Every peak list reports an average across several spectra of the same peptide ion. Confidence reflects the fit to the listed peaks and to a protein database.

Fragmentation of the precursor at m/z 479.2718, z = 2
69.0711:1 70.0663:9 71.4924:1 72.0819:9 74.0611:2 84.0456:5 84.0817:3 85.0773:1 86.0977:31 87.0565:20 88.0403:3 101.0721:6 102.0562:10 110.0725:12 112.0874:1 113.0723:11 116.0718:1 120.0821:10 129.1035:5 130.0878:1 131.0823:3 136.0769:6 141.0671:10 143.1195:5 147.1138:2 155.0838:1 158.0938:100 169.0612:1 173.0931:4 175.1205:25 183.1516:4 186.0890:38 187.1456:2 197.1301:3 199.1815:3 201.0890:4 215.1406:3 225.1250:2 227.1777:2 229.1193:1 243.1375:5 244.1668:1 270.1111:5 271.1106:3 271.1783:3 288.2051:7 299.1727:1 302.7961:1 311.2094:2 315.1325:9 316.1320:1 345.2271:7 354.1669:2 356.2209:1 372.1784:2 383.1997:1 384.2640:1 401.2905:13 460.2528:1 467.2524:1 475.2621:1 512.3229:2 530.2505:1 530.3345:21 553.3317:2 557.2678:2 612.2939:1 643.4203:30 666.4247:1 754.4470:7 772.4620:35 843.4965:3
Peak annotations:
y1: 175.1205
y2: 288.2051
y3: 401.2905
y4: 530.3345
y5: 643.4203
y6: 772.4620
y7: 843.4965
b2: 186.0890
b3: 315.1325
y2-17: 271.1783
y3-17: 384.2640
y4-18: 512.3229
y6-18: 754.4470
a1: 87.0565
a2: 158.0938
int AE-28: 173.0931
int LL-28: 199.1815
int AE: 201.0890
int EL-28: 215.1406
int EL-18: 225.1250
int LL: 227.1777
int EL: 243.1375
int ELE-18: 354.1669
int LEL: 356.2209
int ELE: 372.1784
immonium E-18: 84.0456
immonium L/I: 86.0977
immonium E: 102.0562
immonium R-17: 112.0874
b3 M+1: 316.1320
Putative peptide: (+57.02)-GAELELLR, probability 0.99
Modifications: carbamidomethylation on the N-terminus
Formula: C41H72N12O14
Calculated mass: 956.5291 Da
Taxon: Escherichia coli
Order taken from the database: none

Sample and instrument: The sample analysed here came from Escherichia coli. Fragmentation method: HCD.